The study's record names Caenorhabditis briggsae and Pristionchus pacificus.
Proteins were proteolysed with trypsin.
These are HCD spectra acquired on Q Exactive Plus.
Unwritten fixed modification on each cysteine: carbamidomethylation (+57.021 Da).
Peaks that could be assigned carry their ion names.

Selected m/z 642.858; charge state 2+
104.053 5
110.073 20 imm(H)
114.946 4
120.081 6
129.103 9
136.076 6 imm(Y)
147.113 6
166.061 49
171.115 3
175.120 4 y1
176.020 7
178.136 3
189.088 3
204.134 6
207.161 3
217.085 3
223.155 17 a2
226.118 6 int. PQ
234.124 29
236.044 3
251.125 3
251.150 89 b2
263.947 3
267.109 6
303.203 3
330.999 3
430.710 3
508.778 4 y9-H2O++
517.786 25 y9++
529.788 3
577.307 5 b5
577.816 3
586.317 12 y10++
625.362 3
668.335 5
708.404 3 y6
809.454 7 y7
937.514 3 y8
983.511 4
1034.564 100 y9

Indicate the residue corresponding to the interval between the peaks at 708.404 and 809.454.
The spacing comes out at 101.050. That corresponds to threonine (T), residue mass 101.048.

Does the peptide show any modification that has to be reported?
No, none to report.

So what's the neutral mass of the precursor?
With 1.00728 as the proton mass, (m/z − 1.00728) × 2 = 1283.701 Da.

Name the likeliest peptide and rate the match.
IHPQTIISGYR
Probability: 99%

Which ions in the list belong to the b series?
b2 and b5.

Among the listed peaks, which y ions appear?
y1, y6, y7, y8, y9 and y10.

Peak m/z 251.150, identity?
mz=251.150; ion=b2; description=the first 2 residues (IH), charge 1+

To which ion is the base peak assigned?
Ion: y9. m/z: 1034.564. Corresponds to the last 9 residues (PQTIISGYR), charge 1+.